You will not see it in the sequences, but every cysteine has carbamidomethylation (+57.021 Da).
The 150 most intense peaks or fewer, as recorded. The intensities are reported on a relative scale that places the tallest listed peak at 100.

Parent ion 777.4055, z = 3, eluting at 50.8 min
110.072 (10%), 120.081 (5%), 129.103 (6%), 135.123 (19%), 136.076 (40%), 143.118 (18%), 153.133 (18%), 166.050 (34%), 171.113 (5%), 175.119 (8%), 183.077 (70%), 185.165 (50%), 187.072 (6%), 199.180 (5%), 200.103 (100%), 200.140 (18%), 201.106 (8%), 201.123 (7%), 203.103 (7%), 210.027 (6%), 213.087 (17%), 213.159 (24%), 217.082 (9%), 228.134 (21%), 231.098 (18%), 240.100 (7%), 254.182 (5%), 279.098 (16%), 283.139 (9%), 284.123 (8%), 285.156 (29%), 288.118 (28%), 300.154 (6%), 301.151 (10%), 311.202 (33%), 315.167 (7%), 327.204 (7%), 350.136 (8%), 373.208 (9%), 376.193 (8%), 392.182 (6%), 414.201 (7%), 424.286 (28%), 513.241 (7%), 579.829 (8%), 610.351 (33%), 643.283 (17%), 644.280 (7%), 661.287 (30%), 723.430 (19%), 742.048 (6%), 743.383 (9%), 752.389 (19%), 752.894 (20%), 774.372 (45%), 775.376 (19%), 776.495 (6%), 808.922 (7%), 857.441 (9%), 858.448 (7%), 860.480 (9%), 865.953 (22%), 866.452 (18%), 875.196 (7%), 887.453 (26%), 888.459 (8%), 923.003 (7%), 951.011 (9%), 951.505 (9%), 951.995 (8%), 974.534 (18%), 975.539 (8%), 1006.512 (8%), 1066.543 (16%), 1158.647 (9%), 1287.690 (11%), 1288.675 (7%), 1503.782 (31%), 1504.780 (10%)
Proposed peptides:
- AQTEGINISEEALNHLGEIGTK(+6) (99%)
PTMs: a heavy SILAC label on K22
Elemental formula: C92[13C]6H162N28O37
Monoisotopic mass: 2329.1857 Da
Error: +3.8 ppm
Bonds covered: 16 of 21
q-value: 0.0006
Protein match: RuvB-like 1 (Ruvbl1, P60122)
Protein positions: 379-400
Species: Mus musculus
Order not shown by the fragments: A1-Q2, G5-I6, S9-E10, A12-L13, G17-E18
Labelled peaks: H immonium = 110.07, y(1)-H2O = 135.12, int(GI-CO) = 143.12, y(1) = 153.13, int(GI) = 171.11, b(2)-NH3 = 183.08, int(EG) = 187.07, b(2) = 200.10, int(IN-CO) = 200.14, b(2) isotope = 201.11, int(IS) = 201.12, int(TE-CO) = 203.10, int(TE-H2O) = 213.09, int(SE) = 217.08, int(IN) = 228.13, int(TE) = 231.10, y(2) = 254.18, b(3)-H2O = 283.14, b(3)-NH3 = 284.12, int(GIN) = 285.16, int(TEG) = 288.12, int(EGI) = 300.15, b(3) = 301.15, y(3) = 311.20, int(NIS) = 315.17, y(4) = 424.29, y(11)^2+ = 579.83, y(6) = 610.35, y(7) = 723.43, y(14)-H2O^2+ = 743.38, y(14)^2+ = 752.39, y(14)^2+ isotope = 752.89, y(15)^2+ = 808.92, y(16)-NH3^2+ = 857.44, y(8) = 860.48, y(16)^2+ = 865.95, y(16)^2+ isotope = 866.45, y(18)^2+ = 951.01, y(18)^2+ isotope = 951.51, y(9) = 974.53, y(9) isotope = 975.54, y(19)-H2O^2+ = 1006.51, y(11) = 1158.65, y(12) = 1287.69, y(14) = 1503.78, y(14) isotope = 1504.78

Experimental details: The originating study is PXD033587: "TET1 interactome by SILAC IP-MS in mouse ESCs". The sample derives from Mus musculus. Conditions of this sample: material: embryonic stem cells; silac mix: Tet1 FLAG IP (light) vs empty vector IP (heavy). The protease used was trypsin. Instrument: LTQ Orbitrap Velos; fragmentation: HCD.